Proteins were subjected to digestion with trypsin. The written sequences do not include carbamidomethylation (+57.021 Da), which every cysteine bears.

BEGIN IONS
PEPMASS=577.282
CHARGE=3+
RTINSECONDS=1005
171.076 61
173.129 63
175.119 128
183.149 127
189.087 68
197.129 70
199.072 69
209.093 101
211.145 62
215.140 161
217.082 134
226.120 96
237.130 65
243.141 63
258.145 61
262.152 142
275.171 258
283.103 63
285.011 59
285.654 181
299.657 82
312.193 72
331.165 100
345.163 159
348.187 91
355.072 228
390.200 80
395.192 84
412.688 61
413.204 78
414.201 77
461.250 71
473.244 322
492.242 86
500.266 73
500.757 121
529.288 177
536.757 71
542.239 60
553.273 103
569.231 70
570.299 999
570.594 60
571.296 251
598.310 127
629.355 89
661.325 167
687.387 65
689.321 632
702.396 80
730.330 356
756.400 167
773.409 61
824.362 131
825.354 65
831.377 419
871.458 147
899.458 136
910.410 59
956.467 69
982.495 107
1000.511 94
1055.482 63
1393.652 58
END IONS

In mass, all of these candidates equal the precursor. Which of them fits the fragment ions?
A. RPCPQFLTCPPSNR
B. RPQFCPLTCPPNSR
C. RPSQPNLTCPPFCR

Final answer: B, RPQFCPLTCPPNSR. Tally of matched b and y ions: 10 for A, 14 for B and 1 for C.

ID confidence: 99%
What each peak is: 175.119 = y1; 262.152 = y2; 473.244 = y4; 237.130 = y4++; 570.299 = y5; 285.654 = y5++; 730.330 = y6; 831.377 = y7; 529.288 = b4; 689.321 = b5; 345.163 = b5++; 899.458 = b7; 1000.511 = b8; 500.757 = b8++; 553.273 = y5-NH3; 982.495 = b8-H2O; 492.242 = b8-NH3++; 661.325 = a5; 871.458 = a7; 183.149 = internal PL-CO; 197.129 = internal LT-H2O; 211.145 = internal PL; 215.140 = internal LT; 226.120 = internal PQ; 312.193 = internal PLT